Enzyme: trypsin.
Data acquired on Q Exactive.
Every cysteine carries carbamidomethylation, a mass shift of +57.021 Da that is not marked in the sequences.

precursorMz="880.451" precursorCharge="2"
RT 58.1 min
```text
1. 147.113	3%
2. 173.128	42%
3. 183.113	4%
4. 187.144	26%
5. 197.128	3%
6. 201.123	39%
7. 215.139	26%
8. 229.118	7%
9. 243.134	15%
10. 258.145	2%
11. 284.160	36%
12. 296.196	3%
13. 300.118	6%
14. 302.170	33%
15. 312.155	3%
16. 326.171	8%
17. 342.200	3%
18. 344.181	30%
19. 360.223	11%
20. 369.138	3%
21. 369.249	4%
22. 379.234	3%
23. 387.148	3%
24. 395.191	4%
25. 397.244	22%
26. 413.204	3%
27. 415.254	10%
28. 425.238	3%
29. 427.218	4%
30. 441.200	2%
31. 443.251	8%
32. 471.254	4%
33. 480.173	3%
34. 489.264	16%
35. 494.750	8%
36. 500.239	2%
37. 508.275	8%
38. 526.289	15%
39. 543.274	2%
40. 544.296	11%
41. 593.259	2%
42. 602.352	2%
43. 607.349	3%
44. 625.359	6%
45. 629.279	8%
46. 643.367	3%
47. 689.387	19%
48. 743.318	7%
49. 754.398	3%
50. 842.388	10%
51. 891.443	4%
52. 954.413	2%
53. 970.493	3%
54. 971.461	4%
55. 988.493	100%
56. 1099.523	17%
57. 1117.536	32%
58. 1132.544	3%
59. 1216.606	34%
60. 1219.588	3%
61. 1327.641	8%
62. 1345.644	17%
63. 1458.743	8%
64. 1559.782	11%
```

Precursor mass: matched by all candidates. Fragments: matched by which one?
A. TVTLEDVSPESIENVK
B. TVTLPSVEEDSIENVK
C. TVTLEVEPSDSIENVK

Option C. In terms of matched b and y ions, the counts are 13 for A, 11 for B and 18 for C.

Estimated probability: 0.99
Fragment matches:
- y(1), 147.113
- a(2), 173.128
- b(2)-H2O, 183.113
- internal TL-CO, 187.144
- internal TL-H2O, 197.128
- b(2), 201.123
- internal TL, 215.139
- internal EV, 229.118
- internal LE, 243.134
- b(3)-H2O, 284.160
- internal PSD, 300.118
- b(3), 302.170
- internal VEP, 326.171
- internal LEV, 342.200
- internal TLE, 344.181
- y(3), 360.223
- internal PSDS, 387.148
- b(4)-H2O, 397.244
- internal VEPS, 413.204
- b(4), 415.254
- internal VTLE, 443.251
- y(4)-H2O, 471.254
- y(4), 489.264
- y(9)^2, 494.750
- b(5)-H2O, 526.289
- b(5), 544.296
- y(5), 602.352
- b(6)-H2O, 625.359
- internal PSDSIE, 629.279
- b(6), 643.367
- y(6), 689.387
- b(7)-H2O, 754.398
- y(8), 891.443
- y(9)-H2O, 970.493
- y(9)-NH3, 971.461
- y(9), 988.493
- y(10)-H2O, 1099.523
- y(10), 1117.536
- y(11), 1216.606
- y(12)-H2O, 1327.641
- y(12), 1345.644
- y(13), 1458.743
- y(14), 1559.782